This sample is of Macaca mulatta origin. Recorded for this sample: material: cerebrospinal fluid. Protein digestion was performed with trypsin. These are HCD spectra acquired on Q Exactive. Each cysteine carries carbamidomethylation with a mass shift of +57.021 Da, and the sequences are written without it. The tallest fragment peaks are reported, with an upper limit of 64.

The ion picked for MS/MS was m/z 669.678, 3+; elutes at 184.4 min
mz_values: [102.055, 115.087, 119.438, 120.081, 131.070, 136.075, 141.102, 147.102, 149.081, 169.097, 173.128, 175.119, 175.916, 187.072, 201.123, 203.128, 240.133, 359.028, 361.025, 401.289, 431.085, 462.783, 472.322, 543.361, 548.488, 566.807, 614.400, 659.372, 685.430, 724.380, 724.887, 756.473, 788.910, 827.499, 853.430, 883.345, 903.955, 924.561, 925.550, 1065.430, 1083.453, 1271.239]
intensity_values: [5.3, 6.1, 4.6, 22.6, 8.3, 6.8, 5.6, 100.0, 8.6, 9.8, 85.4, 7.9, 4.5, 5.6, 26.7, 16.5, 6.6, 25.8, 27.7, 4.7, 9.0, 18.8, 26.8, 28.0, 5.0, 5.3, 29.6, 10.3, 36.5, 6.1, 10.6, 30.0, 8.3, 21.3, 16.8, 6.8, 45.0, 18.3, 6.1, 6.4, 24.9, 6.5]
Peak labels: y1 +R (175.119); y3 +LL (401.289); y4 +A (472.322); y5 +A (543.361); y6 +A (614.400); y7 +A (685.430); y8 +A (756.473); y9 +A (827.499); y10 +P (924.561); y10++ (462.783); y12++ +GE[Cation:Na] (566.807); y15++ +MAL (724.380); y16++ +E (788.910); y17++ +E (853.430); y18++ +T (903.955); b2 +SL (201.123); b10 (1083.453); a2 (173.128); int(PA-CO) (141.102); int(PA) (169.097); int(PAA) (240.133); imm. E (102.055); y15++ iso1 (724.887)
Putative peptide: SLTEEMALGEPAAAAAALLR plus a sodium ion in place of a proton (+21.982 Da), site not determined
Confidence: 90%
Measured neutral mass: 2006.012 Da